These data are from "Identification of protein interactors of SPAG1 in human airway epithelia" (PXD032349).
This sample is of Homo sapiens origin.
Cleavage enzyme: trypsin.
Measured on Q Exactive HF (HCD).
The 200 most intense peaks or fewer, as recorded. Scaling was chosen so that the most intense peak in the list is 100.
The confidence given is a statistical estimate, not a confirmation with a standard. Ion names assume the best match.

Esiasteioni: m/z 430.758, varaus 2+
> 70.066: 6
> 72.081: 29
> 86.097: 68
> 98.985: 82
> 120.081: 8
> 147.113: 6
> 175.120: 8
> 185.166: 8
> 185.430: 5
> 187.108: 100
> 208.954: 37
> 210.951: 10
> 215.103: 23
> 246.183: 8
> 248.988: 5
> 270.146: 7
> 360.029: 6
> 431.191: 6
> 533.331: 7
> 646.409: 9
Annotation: 147.113: y1, 246.183: y2, 533.331: y5, 646.409: y6, 215.103: b2, 187.108: a2, 72.081: Imm-V, 86.097: Imm-L/I
Potential peptides:
- DVLSSLVK	95%
Mods: none
Chemical formula: C38H69N9O13
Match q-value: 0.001
Protein: Dynein axonemal heavy chain 7 (DNAH7, Q8WXX0)
Neutral mass: 859.501 Da
Order taken from the database: D1-V2, S4-L6